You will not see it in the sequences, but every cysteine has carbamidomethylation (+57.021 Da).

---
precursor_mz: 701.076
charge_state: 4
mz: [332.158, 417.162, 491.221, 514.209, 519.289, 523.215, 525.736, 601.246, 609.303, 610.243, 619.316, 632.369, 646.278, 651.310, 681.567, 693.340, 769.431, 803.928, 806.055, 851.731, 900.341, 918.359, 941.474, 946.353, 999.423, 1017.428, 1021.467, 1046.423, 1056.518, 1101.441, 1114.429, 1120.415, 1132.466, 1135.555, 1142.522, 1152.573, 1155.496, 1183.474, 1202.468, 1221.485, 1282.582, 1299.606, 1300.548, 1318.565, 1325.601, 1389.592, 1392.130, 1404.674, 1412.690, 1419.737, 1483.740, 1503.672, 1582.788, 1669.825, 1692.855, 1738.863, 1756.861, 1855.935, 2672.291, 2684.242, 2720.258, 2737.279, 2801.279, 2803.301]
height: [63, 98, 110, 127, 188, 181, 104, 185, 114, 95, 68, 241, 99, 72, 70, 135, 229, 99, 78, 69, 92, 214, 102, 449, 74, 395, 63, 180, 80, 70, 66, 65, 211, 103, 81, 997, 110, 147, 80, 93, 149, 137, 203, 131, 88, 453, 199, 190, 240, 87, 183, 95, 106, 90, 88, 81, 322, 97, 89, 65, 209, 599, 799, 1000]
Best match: TM[Oxidation]HGHDHNVSSVAIM[Oxidation]PNGDHIVSASR 99%
Modified residues: oxidation on M2 and oxidation on M15
Calculated mass: 2800.2769 Da
Cleavages seen: 14 of 25
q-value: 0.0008
From protein: Platelet-activating factor acetylhydrolase IB subunit beta (Pafah1b1, P63005)
Location: 187-212
Protein's organism: Mus musculus
Measured neutral mass: 2800.275 Da
Residues the ladder does not order: T1-M2, G4-N8, P16-N17, G18-D19, V22-R26
Ions assigned: y5+ = 519.289 | y6+ = 632.369 | y7+ = 769.431 | y9+ = 941.474 | y11+ = 1152.573 | y12+ = 1299.606 | y13+ = 1412.690 | y14+ = 1483.740 | y15+ = 1582.788 | y16+ = 1669.825 | y17+ = 1756.861 | y18+ = 1855.935 | y18+++ = 619.316 | y23+++ = 806.055 | y24+++ = 851.731 | b8+ = 946.353 | b9++ = 523.215 | b10+ = 1132.466 | b11++ = 610.243 | b12+ = 1318.565 | b13+ = 1389.592 | y11-NH3+ = 1135.555 | y12-NH3+ = 1282.582 | y14-CH4SO+ = 1419.737 | y17-CH4SO+ = 1692.855 | y17-H2O+ = 1738.863 | b9-H2O++ = 514.209 | b10-H2O+ = 1114.429 | b11-CH4SO+ = 1155.496 | b11-NH3+ = 1202.468 | b11-H2O++ = 601.246 | b12-H2O+ = 1300.548 | b13-CH4SO+ = 1325.601 | a8+ = 918.359 | parent+ = 2801.279

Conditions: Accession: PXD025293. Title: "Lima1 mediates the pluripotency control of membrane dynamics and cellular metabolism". The sample was obtained from Mus musculus. The peptides come from proteins digested with trypsin. Spectra were acquired on timsTOF Pro. Charge deconvolution was applied to those fragments whose charge was readable.